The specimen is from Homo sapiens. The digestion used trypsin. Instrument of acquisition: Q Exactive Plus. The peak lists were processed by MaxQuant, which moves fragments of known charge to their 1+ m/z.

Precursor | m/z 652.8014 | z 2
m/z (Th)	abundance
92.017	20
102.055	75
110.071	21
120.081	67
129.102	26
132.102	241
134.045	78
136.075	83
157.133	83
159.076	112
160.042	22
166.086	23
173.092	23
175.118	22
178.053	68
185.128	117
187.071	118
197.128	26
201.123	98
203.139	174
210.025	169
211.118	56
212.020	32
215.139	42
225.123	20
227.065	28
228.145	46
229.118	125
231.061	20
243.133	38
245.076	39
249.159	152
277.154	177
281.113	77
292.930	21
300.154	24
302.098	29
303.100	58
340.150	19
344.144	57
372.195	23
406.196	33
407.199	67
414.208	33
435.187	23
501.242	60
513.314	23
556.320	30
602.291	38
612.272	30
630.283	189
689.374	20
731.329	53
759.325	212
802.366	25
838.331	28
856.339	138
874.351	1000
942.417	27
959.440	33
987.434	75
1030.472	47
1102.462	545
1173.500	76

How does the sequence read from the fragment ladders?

The precursor at m/z 652.8014, charge 2+, has a neutral mass of 1303.588 Da.

The b series is read from the N-terminus and starts from a proton (1.007):
b2 228.145: +227.138 = possibly A + R, or L/I + N, or Q + V (order not shown)
b 414.208: +186.063 = possibly W, or A + D, or E + G (order not shown)
b 501.242: +87.034 = S
b 630.283: +129.041 = E
b 759.325: +129.042 = E
b 874.351: +115.026 = D
b 987.434: +113.083 = L/I
b 1102.462: +115.028 = D
b 1173.500: +71.038 = A
End of the b ladder to MH+ - H2O: 113.08 = L/I

So far the sequence reads {227.138}{186.063}SEEDLDAL, with masses in place of the unread parts. Any L could be I.

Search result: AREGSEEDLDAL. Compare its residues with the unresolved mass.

227.138: AR, 227.138 by calculation
186.063: EG, 186.064 by calculation
Whole peptide: calculated 1303.589 Da, measured 1303.588.

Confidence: 99%
Identified fragments: 102.055 -> imm E | 132.102 -> y1 | 159.076 -> internal EG-CO | 185.128 -> y2-H2O | 187.071 -> internal EG | 201.123 -> internal DL-CO | 203.139 -> y2 | 211.118 -> b2-NH3 | 227.065 -> internal ED-H2O | 228.145 -> b2 | 229.118 -> internal DL | 245.076 -> internal ED | 300.154 -> y3-H2O | 344.144 -> internal DLD | 414.208 -> b4 | 501.242 -> b5 | 602.291 -> a6 | 612.272 -> b6-H2O | 630.283 -> b6 | 731.329 -> a7 | 759.325 -> b7 | 856.339 -> b8-H2O | 874.351 -> b8 | 959.440 -> a9 | 987.434 -> b9 | 1102.462 -> b10 | 1173.500 -> b11